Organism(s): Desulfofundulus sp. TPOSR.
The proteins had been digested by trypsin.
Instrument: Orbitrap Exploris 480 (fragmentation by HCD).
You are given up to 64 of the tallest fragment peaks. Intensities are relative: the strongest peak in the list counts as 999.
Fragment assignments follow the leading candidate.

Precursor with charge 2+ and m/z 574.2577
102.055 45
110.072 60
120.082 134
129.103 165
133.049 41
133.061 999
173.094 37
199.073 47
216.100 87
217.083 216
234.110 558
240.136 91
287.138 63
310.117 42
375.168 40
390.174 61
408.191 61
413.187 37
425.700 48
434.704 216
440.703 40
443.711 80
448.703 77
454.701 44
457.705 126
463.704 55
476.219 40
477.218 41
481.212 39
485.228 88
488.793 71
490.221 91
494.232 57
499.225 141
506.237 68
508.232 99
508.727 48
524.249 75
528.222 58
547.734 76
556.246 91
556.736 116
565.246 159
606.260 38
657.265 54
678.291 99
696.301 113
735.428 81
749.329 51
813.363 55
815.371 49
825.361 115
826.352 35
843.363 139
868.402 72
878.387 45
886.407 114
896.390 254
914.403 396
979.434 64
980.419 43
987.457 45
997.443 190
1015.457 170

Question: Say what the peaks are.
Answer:
* 133.061 = y1
* 234.110 = y2
* 524.249 = b4
* 696.301 = b6
* 843.363 = b7
* 914.403 = b8
* 457.705 = b8^2+
* 1015.457 = b9
* 508.232 = b9^2+
* 216.100 = y2-18
* 217.083 = y2-17
* 287.138 = y3-18
* 606.260 = y6-18
* 240.136 = b2-18
* 506.237 = b4-18
* 678.291 = b6-18
* 825.361 = b7-18
* 413.187 = b7-18^2+
* 896.390 = b8-18
* 448.703 = b8-18^2+
* 997.443 = b9-18
* 499.225 = b9-18^2+
* 102.055 = a1
* 815.371 = a7
* 886.407 = a8
* 987.457 = a9
* 565.246 = precursor-18^2+
* 173.094 = internal AT
* 310.117 = internal HGD
* 110.072 = immonium H
* 120.082 = immonium F

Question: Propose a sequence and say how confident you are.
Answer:
  EKEHGDFATN, 99%

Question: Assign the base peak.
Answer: For m/z 133.061, the assignment is y1: the last residue (N), charge 1+.

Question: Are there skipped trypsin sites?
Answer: The enzyme failed to cut after K2, giving a count of 1.